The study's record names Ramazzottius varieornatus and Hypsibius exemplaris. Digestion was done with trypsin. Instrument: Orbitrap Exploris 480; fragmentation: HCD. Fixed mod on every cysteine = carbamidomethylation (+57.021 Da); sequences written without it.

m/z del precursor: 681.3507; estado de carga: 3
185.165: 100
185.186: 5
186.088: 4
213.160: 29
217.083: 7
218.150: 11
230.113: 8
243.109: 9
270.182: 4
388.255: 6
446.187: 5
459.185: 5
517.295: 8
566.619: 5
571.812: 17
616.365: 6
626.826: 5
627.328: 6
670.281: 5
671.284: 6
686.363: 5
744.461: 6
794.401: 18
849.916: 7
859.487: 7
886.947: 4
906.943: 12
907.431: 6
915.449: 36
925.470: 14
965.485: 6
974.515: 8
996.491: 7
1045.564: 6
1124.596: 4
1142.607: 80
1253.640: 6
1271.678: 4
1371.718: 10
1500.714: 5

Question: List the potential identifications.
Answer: LVGGQSETQPADDKVEGIAK - almost certain

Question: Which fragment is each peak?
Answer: {"a2": 185.165, "int. GQ": 186.088, "b2": 213.160, "int. SE": 217.083, "y2": 218.150, "int. TQ": 230.113, "int. GGQ": 243.109, "b3": 270.182, "y4": 388.255, "int. QSET": 446.187, "y5": 517.295, "y11 2+": 571.812, "y6": 616.365, "y12-H2O 2+": 626.826, "y12-NH3 2+": 627.328, "y13 2+": 686.363, "y7": 744.461, "y15 2+": 794.401, "y16-NH3 2+": 849.916, "y8": 859.487, "y17 2+": 886.947, "y18-NH3 2+": 906.943, "y18 2+": 915.449, "y9": 974.515, "y10": 1045.564, "y11-H2O": 1124.596, "y11": 1142.607, "y12-NH3": 1253.640, "y13": 1371.718}

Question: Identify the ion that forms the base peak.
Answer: m/z: 185.165 | Ion: a2 | Description: the first 2 residues (LV), charge 1+, minus CO

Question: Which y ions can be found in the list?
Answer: y2, y4, y5, y6, y7, y8, y9, y10, y11, y13, y15, y17 and y18.

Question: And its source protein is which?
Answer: Cystatin domain-containing protein (BV898_14169, A0A1W0W8J7, Hypsibius exemplaris), residues 35 to 54.